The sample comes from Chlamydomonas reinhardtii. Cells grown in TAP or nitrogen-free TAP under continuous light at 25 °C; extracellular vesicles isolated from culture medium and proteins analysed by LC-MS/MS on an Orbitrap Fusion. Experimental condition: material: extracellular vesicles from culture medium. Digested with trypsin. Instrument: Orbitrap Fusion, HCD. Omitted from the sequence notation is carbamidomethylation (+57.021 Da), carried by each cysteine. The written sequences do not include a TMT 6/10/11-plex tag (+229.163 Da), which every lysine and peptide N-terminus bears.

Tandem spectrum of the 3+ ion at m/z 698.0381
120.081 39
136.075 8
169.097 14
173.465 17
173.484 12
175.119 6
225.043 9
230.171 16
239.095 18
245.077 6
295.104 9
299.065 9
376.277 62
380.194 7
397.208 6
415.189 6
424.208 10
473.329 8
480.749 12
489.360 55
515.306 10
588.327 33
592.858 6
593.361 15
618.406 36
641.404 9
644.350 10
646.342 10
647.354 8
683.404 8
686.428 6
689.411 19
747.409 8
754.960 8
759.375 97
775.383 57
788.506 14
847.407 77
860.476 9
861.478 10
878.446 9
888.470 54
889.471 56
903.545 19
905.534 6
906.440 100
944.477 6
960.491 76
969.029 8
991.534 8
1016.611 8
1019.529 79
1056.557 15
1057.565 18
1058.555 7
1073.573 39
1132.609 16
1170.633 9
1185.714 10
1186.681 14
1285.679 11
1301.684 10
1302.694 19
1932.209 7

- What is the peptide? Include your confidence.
  - EGVEDFLILSGDHLYR: 99%

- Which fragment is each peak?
  175.12 [y1] | 588.33 [y4] | 847.41 [y7] | 424.21 [y7(2+)] | 960.49 [y8] | 480.75 [y8(2+)] | 1073.57 [y9] | 515.31 [b3] | 644.35 [b4] | 759.38 [b5] | 906.44 [b6] | 1019.53 [b7] | 1132.61 [b8] | 1056.56 [y9-17] | 878.45 [a6] | 991.53 [a7] | 245.08 [int ED] | 120.08 [Imm-F] | 136.08 [Imm-Y] | 230.17 [whole tag] | 1057.57 [y9-17+i]